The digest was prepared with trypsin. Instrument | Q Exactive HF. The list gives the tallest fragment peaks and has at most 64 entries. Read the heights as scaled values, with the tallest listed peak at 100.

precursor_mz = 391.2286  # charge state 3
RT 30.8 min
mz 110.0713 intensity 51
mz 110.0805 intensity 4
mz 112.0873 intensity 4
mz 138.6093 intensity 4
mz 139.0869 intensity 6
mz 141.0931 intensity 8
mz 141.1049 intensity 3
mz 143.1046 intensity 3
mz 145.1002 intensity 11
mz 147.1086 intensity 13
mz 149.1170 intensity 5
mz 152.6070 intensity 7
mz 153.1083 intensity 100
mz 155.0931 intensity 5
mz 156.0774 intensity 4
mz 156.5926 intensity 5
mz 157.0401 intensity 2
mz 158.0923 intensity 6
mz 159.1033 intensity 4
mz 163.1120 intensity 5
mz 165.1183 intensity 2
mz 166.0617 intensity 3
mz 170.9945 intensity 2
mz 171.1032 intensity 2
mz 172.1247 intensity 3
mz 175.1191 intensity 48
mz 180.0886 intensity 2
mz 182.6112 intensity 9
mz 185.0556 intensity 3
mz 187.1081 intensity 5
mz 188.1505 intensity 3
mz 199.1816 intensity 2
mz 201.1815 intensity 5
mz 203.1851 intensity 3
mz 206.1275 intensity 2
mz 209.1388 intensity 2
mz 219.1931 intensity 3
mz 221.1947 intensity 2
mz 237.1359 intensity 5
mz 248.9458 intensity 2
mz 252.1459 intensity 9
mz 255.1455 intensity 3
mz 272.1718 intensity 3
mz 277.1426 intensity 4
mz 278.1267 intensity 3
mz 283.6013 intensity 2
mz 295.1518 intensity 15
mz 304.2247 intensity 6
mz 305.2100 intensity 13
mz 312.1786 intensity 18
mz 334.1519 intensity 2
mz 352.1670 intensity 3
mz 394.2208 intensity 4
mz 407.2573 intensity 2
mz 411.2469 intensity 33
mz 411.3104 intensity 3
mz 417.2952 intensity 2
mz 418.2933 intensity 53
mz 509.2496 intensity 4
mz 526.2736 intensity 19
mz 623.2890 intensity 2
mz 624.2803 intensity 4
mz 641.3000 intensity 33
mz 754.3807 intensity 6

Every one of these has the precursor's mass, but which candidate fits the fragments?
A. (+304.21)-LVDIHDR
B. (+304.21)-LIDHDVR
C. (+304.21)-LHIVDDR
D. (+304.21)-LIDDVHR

D.

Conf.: 0.99
Interpreted peaks:
175.1191  y1
312.1786  y2
156.5926  y2 2+
411.2469  y3
206.1275  y3 2+
526.2736  y4
641.3000  y5
754.3807  y6
418.2933  b1
158.0923  y1-NH3
295.1518  y2-NH3
394.2208  y3-NH3
509.2496  y4-NH3
623.2890  y5-H2O
624.2803  y5-NH3
209.1388  int(VH-CO)
237.1359  int(VH)
110.0713  Imm-H
112.0873  Imm-R-NH3